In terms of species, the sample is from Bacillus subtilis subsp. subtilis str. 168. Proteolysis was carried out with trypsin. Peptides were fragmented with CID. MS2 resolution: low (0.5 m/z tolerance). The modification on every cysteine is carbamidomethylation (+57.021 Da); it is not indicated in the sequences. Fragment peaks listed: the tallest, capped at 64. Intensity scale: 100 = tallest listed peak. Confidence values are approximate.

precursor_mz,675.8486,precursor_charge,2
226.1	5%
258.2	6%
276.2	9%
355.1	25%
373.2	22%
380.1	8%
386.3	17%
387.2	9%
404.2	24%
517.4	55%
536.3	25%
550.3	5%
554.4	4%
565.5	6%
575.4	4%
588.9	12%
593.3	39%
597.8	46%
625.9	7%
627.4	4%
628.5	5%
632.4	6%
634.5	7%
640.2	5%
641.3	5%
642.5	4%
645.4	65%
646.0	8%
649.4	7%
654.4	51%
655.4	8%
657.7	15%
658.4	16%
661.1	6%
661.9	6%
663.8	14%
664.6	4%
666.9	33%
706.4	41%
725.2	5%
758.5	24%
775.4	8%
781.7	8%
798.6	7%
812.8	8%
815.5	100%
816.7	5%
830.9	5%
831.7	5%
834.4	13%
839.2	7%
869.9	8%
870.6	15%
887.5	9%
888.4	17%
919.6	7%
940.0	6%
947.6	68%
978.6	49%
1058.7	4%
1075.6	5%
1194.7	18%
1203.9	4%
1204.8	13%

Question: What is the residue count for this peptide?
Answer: 11 amino acid residues.

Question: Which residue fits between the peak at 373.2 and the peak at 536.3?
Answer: Gap: 163.1 | Match: tyrosine (Y) | Residue mass: 163.1

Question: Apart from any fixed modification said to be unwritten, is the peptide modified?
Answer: Yes, modified as follows: carbamylation on the N-terminus.

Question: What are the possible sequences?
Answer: (+43.01)-LSEYGLQLQEK
Certainty: good
Not ruled out: none found

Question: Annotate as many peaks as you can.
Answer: 276.2 y2, 404.2 y3, 517.4 y4, 645.4 y5, 758.5 y6, 380.1 y6++, 815.5 y7, 978.6 y8, 554.4 y9++, 1194.7 y10, 597.8 y10++, 373.2 b3, 536.3 b4, 593.3 b5, 706.4 b6, 834.4 b7, 947.6 b8, 1075.6 b9, 258.2 y2-H2O, 386.3 y3-H2O, 627.4 y5-H2O, 628.5 y5-NH3, 588.9 y10-H2O++, 226.1 b2-H2O, 355.1 b3-H2O, 575.4 b5-H2O, 1058.7 b9-NH3, 919.6 a8, 666.9 precursor-H2O++, 816.7 y7 isotope